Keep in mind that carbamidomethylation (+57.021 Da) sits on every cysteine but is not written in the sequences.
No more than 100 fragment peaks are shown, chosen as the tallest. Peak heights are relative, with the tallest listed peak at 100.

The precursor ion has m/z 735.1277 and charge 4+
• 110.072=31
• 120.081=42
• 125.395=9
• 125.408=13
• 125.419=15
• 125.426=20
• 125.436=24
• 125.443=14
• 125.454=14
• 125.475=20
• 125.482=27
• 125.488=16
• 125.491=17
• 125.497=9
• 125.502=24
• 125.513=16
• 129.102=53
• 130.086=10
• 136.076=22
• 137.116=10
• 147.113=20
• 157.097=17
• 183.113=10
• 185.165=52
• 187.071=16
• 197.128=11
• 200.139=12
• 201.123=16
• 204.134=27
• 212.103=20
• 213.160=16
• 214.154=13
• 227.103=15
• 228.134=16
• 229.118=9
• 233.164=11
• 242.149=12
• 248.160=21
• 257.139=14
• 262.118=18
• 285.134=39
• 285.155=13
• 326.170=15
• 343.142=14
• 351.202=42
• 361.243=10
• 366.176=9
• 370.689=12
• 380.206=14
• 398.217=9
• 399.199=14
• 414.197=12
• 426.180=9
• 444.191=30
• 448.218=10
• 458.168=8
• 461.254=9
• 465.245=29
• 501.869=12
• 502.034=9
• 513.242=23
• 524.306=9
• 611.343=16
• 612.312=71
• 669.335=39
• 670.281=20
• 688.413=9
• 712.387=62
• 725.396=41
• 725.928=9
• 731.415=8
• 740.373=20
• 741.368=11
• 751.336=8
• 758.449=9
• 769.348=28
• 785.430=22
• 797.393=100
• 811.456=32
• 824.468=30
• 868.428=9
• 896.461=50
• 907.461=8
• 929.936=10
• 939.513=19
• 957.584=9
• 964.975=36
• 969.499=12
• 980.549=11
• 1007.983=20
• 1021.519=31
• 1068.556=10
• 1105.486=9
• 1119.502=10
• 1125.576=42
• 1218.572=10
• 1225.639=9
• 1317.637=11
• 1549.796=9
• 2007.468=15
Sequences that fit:
- HFIDVGAGVIDEDYRGNVGVVLFNFGK (firm)
PTMs: none
Theoretical neutral mass: 2936.4821 Da
Explained intensity: 53%
Backbone bonds with an ion: 20 of 26
Source protein: Deoxyuridine 5'-triphosphate nucleotidohydrolase, mitochondrial (DUT, P33316)
Species: Homo sapiens
Precursor neutral mass: 2936.482 Da
Ions assigned: 797.393 (b8), 612.312 (b5), 129.102 (y1-18), 185.165 (int VI-28), 896.461 (b9), 120.081 (Imm-F), 351.202 (y3), 725.396 (y6), 669.335 (b6), 285.134 (b2), 964.975 (y17^2+), 1021.519 (y18^2+), 110.072 (Imm-H), 824.468 (y7), 465.245 (y4), 204.134 (y2), 513.242 (b4), 136.076 (Imm-Y), 785.430 (y14^2+), 1007.983 (b19^2+), 147.113 (y1), 740.373 (b7), 262.118 (int FN), 157.097 (int VG), 213.160 (int VI), 201.123 (int ID-28), 228.134 (int VGA), 257.139 (a2), 399.199 (b8^2+), 380.206 (b3-18), 285.155 (int VGAG), 370.689 (b7^2+), 980.549 (y9), 130.086 (y1-17), 448.218 (y4-17), 929.936 (b17^2+), 229.118 (int ID), 398.217 (b3), 907.461 (y16^2+)

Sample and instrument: Taxon: Homo sapiens. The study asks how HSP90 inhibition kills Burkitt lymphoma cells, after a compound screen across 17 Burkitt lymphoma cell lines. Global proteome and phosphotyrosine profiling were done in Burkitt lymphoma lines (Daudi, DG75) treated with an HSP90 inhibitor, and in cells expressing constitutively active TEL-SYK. Recorded for this sample: material: Burkitt lymphoma cells; extract: whole proteome; method: Q Exactive LC-MS/MS. Enzymatic digestion was performed using trypsin. Fragmentation technique: HCD.